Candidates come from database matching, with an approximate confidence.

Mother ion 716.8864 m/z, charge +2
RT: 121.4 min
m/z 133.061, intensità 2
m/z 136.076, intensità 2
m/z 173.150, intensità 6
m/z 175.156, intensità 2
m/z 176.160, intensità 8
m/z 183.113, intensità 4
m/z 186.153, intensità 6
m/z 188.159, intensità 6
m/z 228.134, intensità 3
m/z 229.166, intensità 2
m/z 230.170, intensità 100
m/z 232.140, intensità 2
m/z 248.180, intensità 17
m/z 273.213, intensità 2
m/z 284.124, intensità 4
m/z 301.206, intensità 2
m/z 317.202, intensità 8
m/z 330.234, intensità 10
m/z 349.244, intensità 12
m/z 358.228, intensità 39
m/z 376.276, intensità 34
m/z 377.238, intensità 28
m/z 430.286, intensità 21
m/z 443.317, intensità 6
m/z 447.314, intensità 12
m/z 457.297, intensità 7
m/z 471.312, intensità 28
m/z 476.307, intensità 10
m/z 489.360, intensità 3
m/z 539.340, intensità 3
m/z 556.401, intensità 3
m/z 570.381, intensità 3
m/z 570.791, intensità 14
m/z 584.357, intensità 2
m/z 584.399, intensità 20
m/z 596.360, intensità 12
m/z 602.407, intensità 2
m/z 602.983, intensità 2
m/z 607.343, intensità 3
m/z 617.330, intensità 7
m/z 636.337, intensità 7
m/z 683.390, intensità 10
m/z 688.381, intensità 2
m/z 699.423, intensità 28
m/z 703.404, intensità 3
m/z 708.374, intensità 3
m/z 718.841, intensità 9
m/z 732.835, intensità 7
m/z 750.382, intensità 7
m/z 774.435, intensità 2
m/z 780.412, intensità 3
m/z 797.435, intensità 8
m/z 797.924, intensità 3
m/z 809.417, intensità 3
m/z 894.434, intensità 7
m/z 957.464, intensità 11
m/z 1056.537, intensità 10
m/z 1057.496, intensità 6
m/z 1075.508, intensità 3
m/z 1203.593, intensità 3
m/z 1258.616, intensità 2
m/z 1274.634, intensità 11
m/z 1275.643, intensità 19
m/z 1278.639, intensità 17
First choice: [+229.1629]-FVC[+57.0215]NSGYK[+229.1629] (prob. 0.99)
Molecular formula: C59[13C]8H103N13[15N]2O17S
Theoretical neutral mass: 1431.7586 Da
Precursor error: -0.3 ppm
Explained intensity: 42%
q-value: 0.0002
Measured neutral mass: 1431.758 Da
Stretches of unproven order: none
Annotated peaks:
136.076: imm Y
230.170: cleaved tag
349.244: a1
376.276: y1
377.238: b1
476.307: b2
539.340: y2
596.360: y3
636.337: b3
683.390: y4
708.374: precursor-NH3++
750.382: b4
780.412: y5-NH3
797.435: y5
894.434: b6
957.464: y6
1056.537: y7
1057.496: b7

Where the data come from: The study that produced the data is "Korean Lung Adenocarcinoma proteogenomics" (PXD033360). Organism of origin: Homo sapiens. Recorded for this sample: material: lung tissue; clinical group: never-smoker lung adenocarcinoma without EGFR or ALK alteration; extract: tryptic peptides, high-pH reversed-phase fraction, global proteome; fraction: 21. Digestion protease: trypsin. Fragmentation was carried out by HCD, with Q Exactive as the instrument.